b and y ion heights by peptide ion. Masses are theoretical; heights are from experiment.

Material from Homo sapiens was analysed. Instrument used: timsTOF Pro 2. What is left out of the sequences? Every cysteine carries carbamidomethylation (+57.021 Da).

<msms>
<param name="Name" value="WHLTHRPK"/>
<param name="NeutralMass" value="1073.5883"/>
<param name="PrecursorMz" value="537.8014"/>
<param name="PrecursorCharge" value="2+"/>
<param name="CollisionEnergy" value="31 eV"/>
<ms2>
<pt mz="244.166" intensity="21" ion="y2"/>
<pt mz="324.146" intensity="40" ion="b2"/>
<pt mz="400.267" intensity="17" ion="y3"/>
<pt mz="437.230" intensity="22" ion="b3"/>
<pt mz="537.326" intensity="54" ion="y4"/>
<pt mz="538.277" intensity="6" ion="b4"/>
<pt mz="638.373" intensity="48" ion="y5"/>
<pt mz="751.457" intensity="100" ion="y6"/>
<pt mz="831.437" intensity="14" ion="b6"/>
<pt mz="888.516" intensity="25" ion="y7"/>
<pt mz="928.490" intensity="10" ion="b7"/>
</ms2>
</msms>

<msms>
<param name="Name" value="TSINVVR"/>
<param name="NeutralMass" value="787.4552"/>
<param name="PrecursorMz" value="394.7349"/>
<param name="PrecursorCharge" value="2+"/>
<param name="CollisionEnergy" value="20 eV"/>
<ms2>
<pt mz="274.187" intensity="23" ion="y2"/>
<pt mz="373.256" intensity="12" ion="y3"/>
<pt mz="416.214" intensity="11" ion="b4"/>
<pt mz="487.299" intensity="100" ion="y4"/>
<pt mz="515.282" intensity="13" ion="b5"/>
<pt mz="600.383" intensity="63" ion="y5"/>
<pt mz="687.415" intensity="29" ion="y6"/>
</ms2>
</msms>

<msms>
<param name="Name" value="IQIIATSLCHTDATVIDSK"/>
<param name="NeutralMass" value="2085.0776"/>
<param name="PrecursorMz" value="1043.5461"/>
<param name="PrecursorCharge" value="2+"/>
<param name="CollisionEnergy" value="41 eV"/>
<ms2>
<pt mz="234.145" intensity="91" ion="y2"/>
<pt mz="462.256" intensity="71" ion="y4"/>
<pt mz="539.355" intensity="100" ion="b5"/>
<pt mz="561.324" intensity="80" ion="y5"/>
<pt mz="640.403" intensity="46" ion="b6"/>
<pt mz="662.372" intensity="31" ion="y6"/>
<pt mz="848.436" intensity="93" ion="y8"/>
<pt mz="949.484" intensity="38" ion="y9"/>
<pt mz="1000.550" intensity="60" ion="b9"/>
<pt mz="1359.657" intensity="71" ion="y12"/>
<pt mz="1424.720" intensity="32" ion="b13"/>
<pt mz="1624.836" intensity="65" ion="b15"/>
</ms2>
</msms>

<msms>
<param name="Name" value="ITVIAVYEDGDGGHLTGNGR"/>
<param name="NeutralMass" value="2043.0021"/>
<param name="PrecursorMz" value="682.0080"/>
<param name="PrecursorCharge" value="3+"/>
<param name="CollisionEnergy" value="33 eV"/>
<ms2>
<pt mz="314.207" intensity="44" ion="b3"/>
<pt mz="427.292" intensity="82" ion="b4"/>
<pt mz="504.252" intensity="58" ion="y5"/>
<pt mz="520.747" intensity="85" ion="y11^2"/>
<pt mz="578.260" intensity="53" ion="y12^2"/>
<pt mz="597.397" intensity="63" ion="b6"/>
<pt mz="617.337" intensity="34" ion="y6"/>
<pt mz="642.782" intensity="95" ion="y13^2"/>
<pt mz="724.313" intensity="49" ion="y14^2"/>
<pt mz="773.848" intensity="85" ion="y15^2"/>
<pt mz="809.366" intensity="100" ion="y16^2"/>
<pt mz="811.417" intensity="56" ion="y8"/>
<pt mz="821.410" intensity="69" ion="b16^2"/>
<pt mz="865.908" intensity="48" ion="y17^2"/>
<pt mz="915.442" intensity="29" ion="y18^2"/>
<pt mz="965.966" intensity="68" ion="y19^2"/>
<pt mz="983.465" intensity="32" ion="y10"/>
<pt mz="1040.487" intensity="62" ion="y11"/>
<pt mz="1155.514" intensity="31" ion="y12"/>
<pt mz="1447.620" intensity="28" ion="y14"/>
</ms2>
</msms>

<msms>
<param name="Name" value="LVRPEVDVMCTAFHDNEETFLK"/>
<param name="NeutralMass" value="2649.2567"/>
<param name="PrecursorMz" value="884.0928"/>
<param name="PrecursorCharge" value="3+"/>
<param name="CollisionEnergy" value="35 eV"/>
<ms2>
<pt mz="454.764" intensity="54" ion="b8^2"/>
<pt mz="566.767" intensity="100" ion="y9^2"/>
<pt mz="640.301" intensity="70" ion="y10^2"/>
<pt mz="759.876" intensity="61" ion="b13^2"/>
<pt mz="809.452" intensity="37" ion="b7"/>
<pt mz="828.405" intensity="41" ion="b14^2"/>
<pt mz="880.441" intensity="50" ion="y7"/>
<pt mz="995.468" intensity="36" ion="y8"/>
<pt mz="1007.461" intensity="63" ion="b17^2"/>
<pt mz="1039.560" intensity="16" ion="b9"/>
<pt mz="1122.507" intensity="49" ion="b19^2"/>
<pt mz="1132.527" intensity="36" ion="y9"/>
<pt mz="1141.509" intensity="31" ion="y19^2"/>
<pt mz="1219.559" intensity="28" ion="y20^2"/>
<pt mz="1518.744" intensity="30" ion="b13"/>
</ms2>
</msms>

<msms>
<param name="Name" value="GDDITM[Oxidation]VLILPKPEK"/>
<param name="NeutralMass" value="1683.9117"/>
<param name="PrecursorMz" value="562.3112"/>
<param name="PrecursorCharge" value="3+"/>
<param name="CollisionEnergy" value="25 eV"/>
<ms2>
<pt mz="288.083" intensity="43" ion="b3"/>
<pt mz="356.224" intensity="57" ion="y6^2"/>
<pt mz="373.208" intensity="52" ion="y3"/>
<pt mz="401.167" intensity="46" ion="b4"/>
<pt mz="502.214" intensity="43" ion="b5"/>
<pt mz="518.842" intensity="60" ion="y9^2"/>
<pt mz="598.356" intensity="42" ion="y5"/>
<pt mz="642.883" intensity="100" ion="y11^2"/>
<pt mz="649.250" intensity="22" ion="b6"/>
<pt mz="699.425" intensity="72" ion="y12^2"/>
<pt mz="711.440" intensity="55" ion="y6"/>
<pt mz="748.318" intensity="18" ion="b7"/>
<pt mz="756.939" intensity="47" ion="y13^2"/>
<pt mz="824.524" intensity="83" ion="y7"/>
<pt mz="861.402" intensity="34" ion="b8"/>
<pt mz="937.608" intensity="71" ion="y8"/>
<pt mz="1036.677" intensity="21" ion="y9"/>
<pt mz="1284.760" intensity="56" ion="y11"/>
</ms2>
</msms>